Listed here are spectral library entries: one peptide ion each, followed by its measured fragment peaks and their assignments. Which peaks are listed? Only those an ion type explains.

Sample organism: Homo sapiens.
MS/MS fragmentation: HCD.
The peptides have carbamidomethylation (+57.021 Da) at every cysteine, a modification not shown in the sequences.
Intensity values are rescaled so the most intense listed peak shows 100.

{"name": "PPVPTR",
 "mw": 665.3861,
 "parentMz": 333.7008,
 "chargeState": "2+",
 "peaks": [[158.093,2,"y1-NH3"],[167.118,2,"a2"],[169.134,28,"internal-PV-CO"],[171.114,1,"internal-PT-CO"],[175.120,17,"y1"],[195.114,2,"b2"],[197.129,13,"internal-PV"],[198.135,1,"internal-PV+i"],[199.108,2,"internal-PT"],[259.140,2,"y2-NH3"],[276.167,1,"y2"],[285.175,9,"y5(2+)"],[294.182,3,"b3"],[355.211,3,"y3-H2O"],[356.194,14,"y3-NH3"],[373.221,67,"y3"],[455.263,1,"y4-NH3"],[472.290,14,"y4"],[551.330,2,"y5-H2O"],[552.317,3,"y5-NH3"],[569.343,100,"y5"]]}
Reliability: 99%

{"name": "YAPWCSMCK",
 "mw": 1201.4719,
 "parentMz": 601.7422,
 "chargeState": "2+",
 "peaks": [[84.081,28,"imm(K-NH3)"],[104.053,17,"imm(M)"],[129.102,31,"y1-H2O"],[130.086,16,"y1-NH3"],[133.043,8,"imm(C(cam))"],[136.075,92,"imm(Y)"],[147.112,24,"y1"],[159.090,7,"imm(W)"],[207.112,66,"a2"],[235.107,21,"b2"],[307.142,14,"y2"],[444.168,9,"internal-PWC"],[484.691,100,"y7(2+)"],[520.212,7,"y8(2+)"],[525.216,16,"y4"],[685.243,46,"y5"],[871.320,30,"y6"],[968.374,30,"y7"]]}
Reliability: 99%